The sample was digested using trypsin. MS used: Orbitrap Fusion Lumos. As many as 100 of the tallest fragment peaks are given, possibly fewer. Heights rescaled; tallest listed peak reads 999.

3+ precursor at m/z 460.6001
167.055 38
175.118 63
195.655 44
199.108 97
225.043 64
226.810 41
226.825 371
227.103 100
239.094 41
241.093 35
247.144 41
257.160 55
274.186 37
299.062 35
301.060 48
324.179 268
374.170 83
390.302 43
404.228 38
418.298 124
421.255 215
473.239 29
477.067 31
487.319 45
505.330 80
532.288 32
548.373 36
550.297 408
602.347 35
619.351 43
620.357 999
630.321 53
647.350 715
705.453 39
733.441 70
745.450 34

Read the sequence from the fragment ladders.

At charge 3+, a precursor m/z of 460.6001 gives a neutral mass of 1378.778 Da.

y series, read from the C-terminus, beginning at water plus a proton (19.018):
y1 175.118: +156.100 = R
y2 274.186: +99.068 = V
y3 421.255: +147.069 = F
y4 550.297: +129.042 = E
y5 647.350: +97.053 = P
Interval from the last y ion to the full peptide (MH+): 732.44 = residues not identified by this step

From the N-terminus, the b series, with one proton (1.007) as its origin:
b1 418.298: +417.291 = L/I with the terminal +304.21
b2 505.330: +87.032 = S
b3 620.357: +115.027 = D
b4 733.441: +113.084 = L/I

Calculated mass 1378.778 Da; matched peptide [TMTpro]-ISDIPEFVR. Telling L from I takes more than these masses.

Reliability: very high, 99%
Peak labels:
175.118: y1 +R
274.186: y2 +V
421.255: y3 +F
550.297: y4 +E
647.350: y5 +P
324.179: y5++
418.298: b1 +[TMTpro]-I
505.330: b2 +S
620.357: b3 +D
733.441: b4 +I
257.160: y2-NH3
404.228: y3-NH3
532.288: y4-H2O
630.321: y5-NH3
473.239: y8-NH3++
487.319: b2-H2O
602.347: b3-H2O
390.302: a1
199.108: int. PE-CO
227.103: int. PE
247.144: int. FV
374.170: int. PEF